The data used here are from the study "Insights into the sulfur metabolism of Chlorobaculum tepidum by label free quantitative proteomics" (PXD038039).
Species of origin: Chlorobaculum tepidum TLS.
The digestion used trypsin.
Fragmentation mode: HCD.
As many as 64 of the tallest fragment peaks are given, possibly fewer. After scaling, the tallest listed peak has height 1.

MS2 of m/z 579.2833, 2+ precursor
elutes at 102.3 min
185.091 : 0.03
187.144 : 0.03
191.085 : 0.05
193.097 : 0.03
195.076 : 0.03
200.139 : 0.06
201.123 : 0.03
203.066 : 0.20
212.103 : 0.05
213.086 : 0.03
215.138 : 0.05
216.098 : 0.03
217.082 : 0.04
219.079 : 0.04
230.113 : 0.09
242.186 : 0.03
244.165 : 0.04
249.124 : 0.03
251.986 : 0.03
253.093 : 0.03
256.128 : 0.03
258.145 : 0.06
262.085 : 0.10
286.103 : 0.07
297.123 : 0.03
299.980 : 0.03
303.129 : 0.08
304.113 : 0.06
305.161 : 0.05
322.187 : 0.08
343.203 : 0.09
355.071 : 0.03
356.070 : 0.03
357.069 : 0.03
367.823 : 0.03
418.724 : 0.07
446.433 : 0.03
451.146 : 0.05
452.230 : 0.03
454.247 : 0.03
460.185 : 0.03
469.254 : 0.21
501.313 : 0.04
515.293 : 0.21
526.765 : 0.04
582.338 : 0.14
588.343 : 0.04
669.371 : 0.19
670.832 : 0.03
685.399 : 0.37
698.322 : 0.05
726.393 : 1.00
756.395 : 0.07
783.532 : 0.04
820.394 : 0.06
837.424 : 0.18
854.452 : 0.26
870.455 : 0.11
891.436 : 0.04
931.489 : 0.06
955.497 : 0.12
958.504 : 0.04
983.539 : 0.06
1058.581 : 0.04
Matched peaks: y2 322.187, y3 469.254, y4 582.338, y5 669.371, y6 726.393, y7 854.452, y8 955.497, b2 203.066, b3 304.113, y2-NH3 305.161, y3-NH3 452.230, y7-NH3 837.424, y7-H2O++ 418.724, y9-H2O++ 526.765, b3-H2O 286.103, int. SL 201.123, int. TQ-H2O 212.103, int. DT 217.082, int. TQ 230.113, int. GSL 258.145
Potential peptides:
  SDTQGSLFFR (confident)
Modified residues: none
Mass error: +0.7 ppm
Share of listed intensity explained: 55%
Backbone bonds with an ion: 7 of 9
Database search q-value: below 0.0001
From protein: CHAD domain-containing protein (CT0884, Q8KE09)
Taxon: Chlorobaculum tepidum
Neutral mass: 1156.552 Da